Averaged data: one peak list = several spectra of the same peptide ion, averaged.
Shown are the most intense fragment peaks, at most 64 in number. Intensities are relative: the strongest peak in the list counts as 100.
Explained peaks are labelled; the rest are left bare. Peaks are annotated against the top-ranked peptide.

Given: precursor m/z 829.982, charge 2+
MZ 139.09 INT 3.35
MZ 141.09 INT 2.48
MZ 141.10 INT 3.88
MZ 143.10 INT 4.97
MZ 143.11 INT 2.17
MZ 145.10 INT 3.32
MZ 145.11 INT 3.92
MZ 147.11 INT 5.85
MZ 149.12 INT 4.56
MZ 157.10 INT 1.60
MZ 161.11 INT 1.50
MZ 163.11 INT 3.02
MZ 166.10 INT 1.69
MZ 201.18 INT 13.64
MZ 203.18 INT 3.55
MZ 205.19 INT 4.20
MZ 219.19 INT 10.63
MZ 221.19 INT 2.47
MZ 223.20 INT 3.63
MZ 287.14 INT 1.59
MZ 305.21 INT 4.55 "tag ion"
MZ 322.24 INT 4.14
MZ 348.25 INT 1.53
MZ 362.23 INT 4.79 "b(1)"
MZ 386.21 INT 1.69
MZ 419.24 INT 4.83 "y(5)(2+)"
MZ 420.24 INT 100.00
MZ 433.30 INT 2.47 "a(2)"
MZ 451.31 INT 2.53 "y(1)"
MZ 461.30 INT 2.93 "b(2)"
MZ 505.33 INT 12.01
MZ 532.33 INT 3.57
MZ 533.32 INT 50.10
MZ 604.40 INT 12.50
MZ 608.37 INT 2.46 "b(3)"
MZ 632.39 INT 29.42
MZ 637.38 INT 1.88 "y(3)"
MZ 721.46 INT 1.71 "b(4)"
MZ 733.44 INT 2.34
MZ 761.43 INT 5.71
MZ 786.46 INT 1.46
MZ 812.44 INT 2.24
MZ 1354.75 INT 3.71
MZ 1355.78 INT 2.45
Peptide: [iTRAQ8plex]-GVFLTAEGEK[iTRAQ8plex], probability 0.90
Formula: C61[13C]14H123N17[15N]2O22
Cleavages seen: 7 of 9
Organism: Escherichia coli
Residues the ladder does not order: A6-E7, G8-E9

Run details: The sample was sourced from Escherichia coli. Fragmentation mode: HCD.